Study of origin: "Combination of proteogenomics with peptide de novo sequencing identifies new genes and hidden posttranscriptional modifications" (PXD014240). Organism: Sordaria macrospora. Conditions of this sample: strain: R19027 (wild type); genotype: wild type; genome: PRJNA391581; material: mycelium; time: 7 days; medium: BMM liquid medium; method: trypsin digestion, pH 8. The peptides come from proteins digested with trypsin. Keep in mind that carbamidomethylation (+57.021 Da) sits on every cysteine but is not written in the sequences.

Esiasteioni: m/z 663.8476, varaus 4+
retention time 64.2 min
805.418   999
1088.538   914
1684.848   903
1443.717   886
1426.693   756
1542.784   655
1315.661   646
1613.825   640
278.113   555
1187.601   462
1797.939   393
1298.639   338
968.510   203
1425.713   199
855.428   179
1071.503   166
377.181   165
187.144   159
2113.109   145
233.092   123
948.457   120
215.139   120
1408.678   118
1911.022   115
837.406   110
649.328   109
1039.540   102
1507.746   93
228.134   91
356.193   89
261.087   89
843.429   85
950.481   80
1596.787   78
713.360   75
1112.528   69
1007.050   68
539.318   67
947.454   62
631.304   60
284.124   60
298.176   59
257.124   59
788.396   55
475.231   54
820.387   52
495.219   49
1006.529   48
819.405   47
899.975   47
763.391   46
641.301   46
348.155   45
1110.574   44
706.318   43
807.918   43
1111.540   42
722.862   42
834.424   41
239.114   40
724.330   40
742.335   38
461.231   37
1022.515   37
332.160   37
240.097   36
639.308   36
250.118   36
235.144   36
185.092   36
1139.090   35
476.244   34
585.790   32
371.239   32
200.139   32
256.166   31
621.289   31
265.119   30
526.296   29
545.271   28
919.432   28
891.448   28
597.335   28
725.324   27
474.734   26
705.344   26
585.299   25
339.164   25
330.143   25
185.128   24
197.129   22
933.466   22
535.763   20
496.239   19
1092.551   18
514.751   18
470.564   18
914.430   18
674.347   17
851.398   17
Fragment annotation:
539.318: y4
805.418: y6 +HE
496.239: y8++ +AD
1088.538: y9 +P
1187.601: y10 +V
1315.661: y11 +Q
1443.717: y12 +Q
1542.784: y13 +V
1613.825: y14 +A
1684.848: y15 +A
1797.939: y16 +L
1911.022: y17 +L
1006.529: y18++ +T
2113.109: y19 +T
278.113: b2 +YN
377.181: b3 +V
641.301: b5 +YT
742.335: b6 +T
855.428: b7 +L
968.510: b8 +L
1039.540: b9 +A
1110.574: b10 +A
788.396: y6-NH3
1071.503: y9-NH3
535.763: y9-H2O++
585.299: y10-H2O++
585.790: y10-NH3++
1298.639: y11-NH3
649.328: y11-H2O++
1425.713: y12-H2O
1426.693: y12-NH3
713.360: y12-H2O++
763.391: y13-NH3++
1596.787: y14-NH3
834.424: y15-NH3++
261.087: b2-NH3
724.330: b6-H2O
725.324: b6-NH3
837.406: b7-H2O
950.481: b8-H2O
1022.515: b9-NH3
1092.551: b10-H2O
250.118: a2
185.128: internal-LA
187.144: internal-TL-CO
197.129: internal-VP
200.139: internal-VQ-CO
215.139: internal-TL
228.134: internal-VQ
256.166: internal-LAA
257.124: internal-QQ
265.119: internal-YT
284.124: internal-PAD
356.193: internal-VQQ
Proposed peptide: YNVYTTLLAAVQQVPADHEAHRR - firm
Mods: none
Chemical formula: C117H182N36O35
Monoisotopic mass: 2651.3568 Da
Precursor mass error: +1.7 ppm
Explained intensity: 85%
Protein: Uncharacterized protein (SMACR_04104, A0A8S8ZM14)
Organism: Sordaria macrospora
Precursor neutral mass: 2651.361 Da